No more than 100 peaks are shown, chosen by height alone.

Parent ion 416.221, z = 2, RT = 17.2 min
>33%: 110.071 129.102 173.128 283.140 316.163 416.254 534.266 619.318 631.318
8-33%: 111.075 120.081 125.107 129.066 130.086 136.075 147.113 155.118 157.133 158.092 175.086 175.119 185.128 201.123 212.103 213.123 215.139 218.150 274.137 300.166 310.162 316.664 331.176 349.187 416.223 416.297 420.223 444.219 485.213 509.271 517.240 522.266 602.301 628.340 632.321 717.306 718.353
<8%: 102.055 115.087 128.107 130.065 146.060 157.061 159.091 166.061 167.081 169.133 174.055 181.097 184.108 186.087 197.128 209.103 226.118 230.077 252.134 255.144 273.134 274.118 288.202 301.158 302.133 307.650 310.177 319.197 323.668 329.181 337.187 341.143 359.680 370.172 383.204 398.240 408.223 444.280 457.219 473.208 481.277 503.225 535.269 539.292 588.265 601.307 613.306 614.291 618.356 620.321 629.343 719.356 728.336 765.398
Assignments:
147.113	y1
349.187	y2
420.223	y3
534.266	y4
631.318	y5
316.163	y5(2+)
718.353	y6
359.680	y6(2+)
201.123	b2
129.102	y1-H2O
130.086	y1-NH3
331.176	y2-H2O
517.240	y4-NH3
614.291	y5-NH3
307.650	y5-NH3(2+)
173.128	a2
416.223	p(2+)
283.140	internal PNA
370.172	internal SPNA
485.213	internal PNAW(+15.99)
159.091	imm(W)
316.664	y5(2+) iso1
535.269	y4 iso1
632.321	y5 iso1
719.356	y6 iso1
Sequence: LSPNAW(+15.99)K
Assignment confidence: high, 90%
Share of listed intensity explained: 44%; Bonds covered: 6 of 6; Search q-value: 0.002; Source protein: 2,4-dienoyl-CoA reductase [(3E)-enoyl-CoA-producing], mitochondrial (DECR1, Q16698); Taxon: Homo sapiens; Observed mass: 830.427 Da

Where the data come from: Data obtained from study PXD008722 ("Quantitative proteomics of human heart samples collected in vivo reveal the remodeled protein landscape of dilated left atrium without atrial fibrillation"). The sample was taken from Homo sapiens. Recorded for this sample: material: right atrium biopsy; clinical group: mitral valve regurgitation; fraction: 3. Cleavage enzyme: trypsin. Fragmentation: HCD; instrument: Q Exactive.